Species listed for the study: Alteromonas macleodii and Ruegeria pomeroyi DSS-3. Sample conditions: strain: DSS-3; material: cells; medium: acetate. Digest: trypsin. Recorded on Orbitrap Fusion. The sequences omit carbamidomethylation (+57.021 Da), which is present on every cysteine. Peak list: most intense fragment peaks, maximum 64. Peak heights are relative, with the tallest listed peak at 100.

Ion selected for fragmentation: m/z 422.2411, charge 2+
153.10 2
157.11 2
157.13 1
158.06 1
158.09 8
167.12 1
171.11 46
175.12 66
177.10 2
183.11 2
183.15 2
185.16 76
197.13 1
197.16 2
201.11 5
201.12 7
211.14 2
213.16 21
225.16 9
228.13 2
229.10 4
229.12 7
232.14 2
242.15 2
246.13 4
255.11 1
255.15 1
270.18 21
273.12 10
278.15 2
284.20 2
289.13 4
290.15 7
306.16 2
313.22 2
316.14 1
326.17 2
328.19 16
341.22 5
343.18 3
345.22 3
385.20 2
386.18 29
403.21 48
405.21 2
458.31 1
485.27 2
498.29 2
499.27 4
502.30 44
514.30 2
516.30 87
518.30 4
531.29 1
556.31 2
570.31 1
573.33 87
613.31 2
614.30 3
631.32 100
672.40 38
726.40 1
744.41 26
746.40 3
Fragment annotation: 175.12 -> y1 | 306.16 -> y2 | 403.21 -> y3 | 516.30 -> y4 | 631.32 -> y5 | 744.41 -> y6 | 213.16 -> b2 | 328.19 -> b3 | 157.11 -> y1-H2O | 158.09 -> y1-NH3 | 289.13 -> y2-NH3 | 385.20 -> y3-H2O | 386.18 -> y3-NH3 | 498.29 -> y4-H2O | 499.27 -> y4-NH3 | 613.31 -> y5-H2O | 614.30 -> y5-NH3 | 726.40 -> y6-H2O | 185.16 -> a2 | 183.15 -> internal LP-CO | 201.11 -> internal PM-CO | 201.12 -> internal LD-CO | 211.14 -> internal LP | 229.10 -> internal PM | 229.12 -> internal LD | 326.17 -> internal DLP
Ranked matches:
1) VLDLPMR, 0.99
PTMs: none; Calculated monoisotopic mass: 842.4684 Da; Bond coverage: 6 of 6; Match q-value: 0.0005; Source protein: Transcriptional regulator, LysR family (SPO1872, Q5LS96); Protein positions: 140-146; Organism: Ruegeria pomeroyi; Observed mass: 842.468 Da
Probably mixed in: GLVAVLDR/2 at m/z 421.76, with 171.11 -> b2 | 270.18 -> b3 | 290.15 -> y2 | 341.22 -> b4 | 502.30 -> y4 | 573.33 -> y5 | 672.40 -> y6